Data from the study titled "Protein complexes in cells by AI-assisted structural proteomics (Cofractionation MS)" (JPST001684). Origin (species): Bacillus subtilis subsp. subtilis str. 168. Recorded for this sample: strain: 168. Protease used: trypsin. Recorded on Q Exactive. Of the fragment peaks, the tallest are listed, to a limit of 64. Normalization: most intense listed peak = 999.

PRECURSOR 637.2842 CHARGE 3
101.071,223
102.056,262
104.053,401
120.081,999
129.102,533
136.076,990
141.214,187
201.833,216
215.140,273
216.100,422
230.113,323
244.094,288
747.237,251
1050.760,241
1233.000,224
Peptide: NEMMDTITQYIFEM[Oxidation]K
Match probability: 25%
Competing matches: NEMM[Oxidation]DTITQYIFEMK, probability 20%; NEM[Oxidation]MDTITQYIFEMK, probability 15%
Positional isomers that this scan does not fully resolve.
Precursor neutral mass: 1908.831 Da
Peak labels, taking the likeliest candidate: b2 = 244.094, y1-H2O = 129.102, a2 = 216.100, internal-TI = 215.140, internal-TQ = 230.113, imm Q = 101.071, imm E = 102.056, imm M = 104.053, imm F = 120.081, imm Y = 136.076